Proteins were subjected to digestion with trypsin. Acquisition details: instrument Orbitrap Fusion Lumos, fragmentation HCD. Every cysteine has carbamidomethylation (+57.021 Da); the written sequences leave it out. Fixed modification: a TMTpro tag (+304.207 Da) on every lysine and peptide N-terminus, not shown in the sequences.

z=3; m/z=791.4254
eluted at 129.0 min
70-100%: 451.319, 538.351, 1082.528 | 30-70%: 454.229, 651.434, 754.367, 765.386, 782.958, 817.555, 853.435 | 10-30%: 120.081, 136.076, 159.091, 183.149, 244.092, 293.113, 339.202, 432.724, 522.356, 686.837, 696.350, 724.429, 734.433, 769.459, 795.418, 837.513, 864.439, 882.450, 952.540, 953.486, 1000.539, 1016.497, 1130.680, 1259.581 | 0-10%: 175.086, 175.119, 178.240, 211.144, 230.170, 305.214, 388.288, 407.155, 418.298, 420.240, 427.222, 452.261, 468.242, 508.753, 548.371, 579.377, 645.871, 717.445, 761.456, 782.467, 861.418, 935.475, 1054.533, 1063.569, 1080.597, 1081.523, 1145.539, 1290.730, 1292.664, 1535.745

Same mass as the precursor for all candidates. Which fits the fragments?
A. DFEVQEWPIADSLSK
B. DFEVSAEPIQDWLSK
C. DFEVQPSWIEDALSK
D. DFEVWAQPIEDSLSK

Answer: B
Totals of matched b and y ions: 6 for A, 16 for B, 8 for C and 6 for D.

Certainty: confident, 99%
Interpreted peaks: y1 451.319, y2 538.351, y3 651.434, y4 837.513, y5 952.540, y6 1080.597, y8 1290.730, y8++ 645.871, b1 420.240, b3 696.350, b4 795.418, b5 882.450, b6 953.486, b7 1082.528, b9 1292.664, b11 1535.745, y6-NH3 1063.569, b5-H2O 864.439, b6-H2O 935.475, a7 1054.533, internal-PI-CO 183.149, internal-PI 211.144, internal-QD 244.092, internal-PIQ 339.202, internal-PIQD 454.229, internal-EPIQ 468.242, immonium F 120.081, immonium W 159.091, whole tag 305.214